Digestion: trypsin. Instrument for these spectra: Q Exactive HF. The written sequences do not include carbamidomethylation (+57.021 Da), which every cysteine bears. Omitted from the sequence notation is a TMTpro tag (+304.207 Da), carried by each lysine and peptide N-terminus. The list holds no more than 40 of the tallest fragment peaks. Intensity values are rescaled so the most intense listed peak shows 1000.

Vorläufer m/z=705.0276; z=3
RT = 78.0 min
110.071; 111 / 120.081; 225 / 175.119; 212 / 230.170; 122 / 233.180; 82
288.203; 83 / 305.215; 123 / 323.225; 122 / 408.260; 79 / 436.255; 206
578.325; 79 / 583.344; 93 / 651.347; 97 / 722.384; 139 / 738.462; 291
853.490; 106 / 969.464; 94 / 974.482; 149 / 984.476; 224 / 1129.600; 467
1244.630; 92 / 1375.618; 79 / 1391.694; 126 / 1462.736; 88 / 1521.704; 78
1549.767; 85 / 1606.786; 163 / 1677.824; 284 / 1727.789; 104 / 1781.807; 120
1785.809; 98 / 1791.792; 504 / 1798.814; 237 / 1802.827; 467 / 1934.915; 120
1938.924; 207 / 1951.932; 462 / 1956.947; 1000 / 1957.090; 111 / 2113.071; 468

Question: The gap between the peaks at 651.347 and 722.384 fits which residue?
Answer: A residue mass of 71.037, that of alanine (A), matches the observed gap of 71.037.

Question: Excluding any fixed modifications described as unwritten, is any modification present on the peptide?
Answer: Yes. To be listed: deamidation on N10.

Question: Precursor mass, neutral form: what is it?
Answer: The m/z less the proton mass (1.00728), all multiplied by 3, is 2112.061 Da.

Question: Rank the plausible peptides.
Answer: MAGSAFDFEN[Deamidated]MKR
Probability correct: 0.99

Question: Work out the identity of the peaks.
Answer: 175.12 is y(1), 738.46 is y(3), 853.49 is y(4), 1129.60 is y(6), 1244.63 is y(7), 1391.69 is y(8), 1462.74 is y(9), 1549.77 is y(10), 1606.79 is y(11), 1677.82 is y(12), 436.26 is b(1), 651.35 is b(4), 722.38 is b(5), 984.48 is b(7), 1375.62 is b(10), 408.26 is a(1), 2113.07 is p, 120.08 is imm(F), 305.22 is cleaved tag

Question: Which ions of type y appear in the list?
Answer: y1, y3, y4, y6, y7, y8, y9, y10, y11 and y12.

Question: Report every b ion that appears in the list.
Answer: b1, b4, b5, b7 and b10.